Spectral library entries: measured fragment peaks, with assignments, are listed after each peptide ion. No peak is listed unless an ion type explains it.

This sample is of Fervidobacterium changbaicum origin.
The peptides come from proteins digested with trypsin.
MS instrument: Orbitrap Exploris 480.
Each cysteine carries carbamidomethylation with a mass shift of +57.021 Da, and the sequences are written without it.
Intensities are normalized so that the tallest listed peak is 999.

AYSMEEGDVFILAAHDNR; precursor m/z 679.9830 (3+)
> 120.080: 236 "imm F"
> 136.076: 944 "imm Y"
> 143.081: 212 "internal AA"
> 207.112: 999 "a2"
> 235.108: 278 "b2"
> 289.162: 326 "y2"
> 322.140: 147 "b3"
> 541.244: 175 "y4"
> 612.291: 192 "y5"
> 683.320: 490 "y6"
> 796.404: 415 "y7"
> 909.492: 274 "y8"
> 1056.557: 375 "y9"
Reliability: 0.99

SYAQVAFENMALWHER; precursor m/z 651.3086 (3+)
> 120.081: 999 "imm F"
> 136.075: 26 "imm Y"
> 158.092: 14 "y1-17"
> 175.119: 64 "y1"
> 223.108: 75 "a2"
> 251.103: 24 "b2"
> 441.221: 13 "y3"
> 593.269: 20 "y9(2+)"
> 627.302: 16 "y4"
> 740.376: 11 "y5"
> 811.424: 20 "y6"
> 942.467: 13 "y7"
> 1056.495: 14 "y8"
> 1185.553: 20 "y9"
Reliability: 0.99

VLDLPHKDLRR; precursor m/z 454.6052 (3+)
> 157.108: 37 "y1-18"
> 175.119: 284 "y1"
> 185.165: 666 "a2"
> 201.123: 83 "internal LD-28"
> 207.124: 43 "internal PH-28"
> 213.160: 154 "b2"
> 214.141: 18 "y3-17(2+)"
> 222.656: 307 "y3(2+)"
> 229.119: 64 "internal LD"
> 235.119: 87 "internal PH"
> 266.161: 30 "internal HK"
> 328.186: 133 "b3"
> 329.193: 18 "b6-18(2+)"
> 344.216: 22 "y5(2+)"
> 404.235: 50 "y6-17(2+)"
> 412.747: 141 "y6(2+)"
> 421.581: 33 "y10(3+)"
> 427.278: 23 "y3-17"
> 444.306: 126 "y3"
> 452.269: 35 "y7-18(2+)"
> 452.759: 140 "y7-17(2+)"
> 461.273: 781 "y7(2+)"
> 478.240: 50 "internal PHKD"
> 508.813: 48 "y8-18(2+)"
> 509.304: 73 "y8-17(2+)"
> 517.815: 857 "y8(2+)"
> 542.302: 34 "y4-17"
> 559.333: 64 "y4"
> 566.323: 41 "y9-18(2+)"
> 566.818: 155 "y9-17(2+)"
> 575.328: 999 "y9(2+)"
> 591.322: 21 "internal PHKDL"
> 622.863: 29 "y10-18(2+)"
> 623.360: 56 "y10-17(2+)"
> 631.870: 540 "y10(2+)"
> 670.402: 62 "y5-17"
> 687.427: 33 "y5"
> 747.427: 33 "internal PHKDLR"
> 807.463: 42 "y6-17"
> 824.492: 22 "y6"
> 904.509: 36 "y7-17"
> 918.500: 19 "b8"
Reliability: 0.99

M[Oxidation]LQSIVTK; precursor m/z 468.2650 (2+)
> 129.102: 999 "y1-18"
> 130.086: 276 "y1-17"
> 147.113: 494 "y1"
> 197.129: 77 "b2-64"
> 230.150: 85 "y2-18"
> 233.131: 678 "a2"
> 248.160: 335 "y2"
> 261.127: 88 "b2"
> 311.170: 58 "internal LQS-18"
> 325.185: 110 "b3-64"
> 329.182: 92 "internal LQS"
> 347.229: 166 "y3"
> 389.185: 91 "b3"
> 436.268: 199 "prec-64(2+)"
> 459.193: 44 "b4-17"
> 459.754: 56 "prec-17(2+)"
> 460.314: 50 "y4"
> 624.372: 62 "b6-64"
> 657.399: 56 "y6-18"
> 658.383: 184 "y6-17"
Reliability: 0.99

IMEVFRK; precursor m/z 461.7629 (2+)
> 120.081: 247 "imm F"
> 129.102: 285 "y1-18"
> 130.086: 35 "y1-17"
> 147.113: 123 "y1"
> 201.124: 232 "internal EV-28"
> 217.137: 816 "a2"
> 229.118: 42 "internal EV"
> 233.096: 57 "internal ME-28"
> 245.133: 151 "b2"
> 261.091: 124 "internal ME"
> 286.188: 36 "y2-17"
> 303.216: 60 "y2"
> 330.695: 84 "y5-18(2+)"
> 374.174: 40 "b3"
> 405.222: 172 "y6(2+)"
> 433.260: 43 "y3-17"
> 450.282: 90 "y3"
> 532.289: 84 "internal EVFR"
> 549.352: 344 "y4"
> 661.369: 82 "y5-17"
> 678.394: 999 "y5"
> 792.410: 45 "y6-17"
> 809.434: 726 "y6"
Reliability: 0.99

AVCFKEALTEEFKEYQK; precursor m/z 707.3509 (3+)
> 120.081: 315 "imm F"
> 129.102: 699 "y1-18"
> 130.086: 174 "y1-17"
> 133.043: 505 "imm C(cam)"
> 136.076: 250 "imm Y"
> 143.118: 999 "a2"
> 147.112: 266 "y1"
> 171.112: 335 "b2"
> 215.137: 59 "internal LT"
> 257.161: 83 "y2-18"
> 258.144: 94 "y2-17"
> 259.092: 109 "internal EE"
> 276.169: 102 "internal FK"
> 280.112: 138 "internal CF-28"
> 308.108: 93 "internal CF"
> 331.140: 281 "b3"
> 421.726: 78 "y6(2+)"
> 438.231: 124 "y3"
> 442.265: 57 "internal KEAL"
> 541.762: 94 "y8-18(2+)"
> 542.255: 61 "y8-17(2+)"
> 567.278: 175 "y4"
> 568.274: 74 "internal FKEY"
> 601.287: 97 "y9(2+)"
> 650.642: 86 "y15(3+)"
> 650.980: 130 "y15(3+) M+1"
> 651.314: 180 "y15(3+) M+2"
> 695.371: 177 "y5"
> 735.352: 117 "b6"
> 749.365: 159 "y12-17(2+)"
> 806.384: 156 "b7"
> 821.919: 240 "y13(2+)"
> 842.440: 141 "y6"
> 919.463: 86 "b8"
> 971.482: 140 "y7"
> 975.464: 223 "y15(2+)"
> 1100.523: 134 "y8"
> 1201.579: 196 "y9"
> 1314.660: 78 "y10"
> 1514.713: 106 "y12"
Reliability: 0.99